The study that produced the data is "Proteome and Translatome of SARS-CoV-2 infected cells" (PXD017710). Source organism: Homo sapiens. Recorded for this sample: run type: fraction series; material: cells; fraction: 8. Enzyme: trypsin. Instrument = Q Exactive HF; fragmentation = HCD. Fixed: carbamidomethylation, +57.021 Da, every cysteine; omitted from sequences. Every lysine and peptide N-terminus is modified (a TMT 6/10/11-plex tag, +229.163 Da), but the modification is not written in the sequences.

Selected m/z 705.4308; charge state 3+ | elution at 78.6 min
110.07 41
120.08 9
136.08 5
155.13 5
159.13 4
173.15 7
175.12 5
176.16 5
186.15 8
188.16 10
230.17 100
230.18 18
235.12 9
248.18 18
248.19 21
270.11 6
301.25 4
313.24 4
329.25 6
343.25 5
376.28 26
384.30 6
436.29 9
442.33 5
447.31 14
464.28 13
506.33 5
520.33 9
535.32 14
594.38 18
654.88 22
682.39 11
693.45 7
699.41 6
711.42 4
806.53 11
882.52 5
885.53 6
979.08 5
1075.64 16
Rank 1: PHAFKPGDLVFAK - 0.99
Elemental formula: C93[13C]12H163N20[15N]3O22
Bond coverage: 9 of 12
Neutral mass: 2113.271 Da
Order not fixed by the main ion series: P1-H2, P6-D8
Peak labels: 230.17 (cleaved tag); 110.07 (imm(H)); 376.28 (y1); 654.88 (b8(2+)); 594.38 (y3); 1075.64 (y8); 535.32 (b3); 447.31 (y2); 464.28 (b2); 806.53 (y5); 682.39 (b4); 120.08 (imm(F)); 436.29 (a2); 520.33 (b5(2+)); 693.45 (y4); 270.11 (int. PGD); 885.53 (y12-18(2+)); 711.42 (b9(2+))